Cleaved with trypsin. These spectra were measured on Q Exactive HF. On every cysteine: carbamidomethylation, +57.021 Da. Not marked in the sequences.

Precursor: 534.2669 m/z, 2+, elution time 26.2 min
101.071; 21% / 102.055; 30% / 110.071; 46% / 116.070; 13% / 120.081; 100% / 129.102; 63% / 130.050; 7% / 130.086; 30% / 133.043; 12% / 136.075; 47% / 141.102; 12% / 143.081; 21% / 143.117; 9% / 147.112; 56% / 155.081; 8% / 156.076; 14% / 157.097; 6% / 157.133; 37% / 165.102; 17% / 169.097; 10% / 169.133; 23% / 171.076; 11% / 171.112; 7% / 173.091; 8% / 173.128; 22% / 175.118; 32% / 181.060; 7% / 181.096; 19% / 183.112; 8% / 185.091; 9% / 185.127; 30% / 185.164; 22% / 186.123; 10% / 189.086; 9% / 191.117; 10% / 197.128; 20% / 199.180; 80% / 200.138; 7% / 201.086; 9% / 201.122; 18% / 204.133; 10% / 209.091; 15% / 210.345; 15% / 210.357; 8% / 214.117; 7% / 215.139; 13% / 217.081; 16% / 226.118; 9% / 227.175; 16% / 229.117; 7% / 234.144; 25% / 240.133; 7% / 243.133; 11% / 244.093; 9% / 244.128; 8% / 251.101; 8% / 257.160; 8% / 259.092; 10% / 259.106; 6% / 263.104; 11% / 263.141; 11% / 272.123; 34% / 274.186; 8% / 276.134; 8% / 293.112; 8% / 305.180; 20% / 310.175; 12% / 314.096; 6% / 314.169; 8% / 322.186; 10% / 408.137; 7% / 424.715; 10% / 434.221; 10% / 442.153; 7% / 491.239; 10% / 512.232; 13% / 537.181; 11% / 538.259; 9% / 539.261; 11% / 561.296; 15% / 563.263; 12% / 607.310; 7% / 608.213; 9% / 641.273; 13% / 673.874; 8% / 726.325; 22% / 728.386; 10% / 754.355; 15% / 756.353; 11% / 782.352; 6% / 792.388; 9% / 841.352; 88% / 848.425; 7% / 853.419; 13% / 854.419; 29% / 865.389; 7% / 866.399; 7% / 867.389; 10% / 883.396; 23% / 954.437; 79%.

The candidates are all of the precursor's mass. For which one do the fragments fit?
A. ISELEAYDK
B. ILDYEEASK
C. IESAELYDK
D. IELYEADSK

Answer: B

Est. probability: 0.99
Annotated peaks: 102.06 is immonium E, 129.10 is y1-H2O, 130.09 is y1-NH3, 136.08 is immonium Y, 147.11 is y1, 199.18 is a2, 227.18 is b2, 234.14 is y2, 305.18 is y3, 408.14 is int(DYE), 434.22 is y4, 537.18 is int(DYEE), 563.26 is y5, 726.33 is y6, 841.35 is y7, 954.44 is y8